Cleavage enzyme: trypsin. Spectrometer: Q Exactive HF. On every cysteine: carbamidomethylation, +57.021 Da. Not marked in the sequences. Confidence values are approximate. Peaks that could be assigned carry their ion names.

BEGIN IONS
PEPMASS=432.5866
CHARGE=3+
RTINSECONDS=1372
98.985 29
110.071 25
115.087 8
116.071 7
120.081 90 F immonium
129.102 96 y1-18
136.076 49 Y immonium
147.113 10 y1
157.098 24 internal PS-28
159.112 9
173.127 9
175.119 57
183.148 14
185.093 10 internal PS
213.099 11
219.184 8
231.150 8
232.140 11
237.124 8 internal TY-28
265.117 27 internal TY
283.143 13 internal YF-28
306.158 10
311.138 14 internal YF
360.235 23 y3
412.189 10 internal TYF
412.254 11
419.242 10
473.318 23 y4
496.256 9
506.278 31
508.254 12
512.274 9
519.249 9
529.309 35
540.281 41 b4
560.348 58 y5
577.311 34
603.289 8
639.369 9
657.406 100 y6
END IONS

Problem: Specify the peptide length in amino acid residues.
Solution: A total of 11 residues.

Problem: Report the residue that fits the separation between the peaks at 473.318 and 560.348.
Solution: The separation is 87.030, consistent with serine (S) at residue mass 87.032.

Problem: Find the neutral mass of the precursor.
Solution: 1294.738 Da [(m/z − 1.00728) × 3].

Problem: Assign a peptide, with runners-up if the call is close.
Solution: KTYFVPSLGRK
ID confidence: firm

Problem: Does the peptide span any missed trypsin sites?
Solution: It contains 2, located after K1 and R10.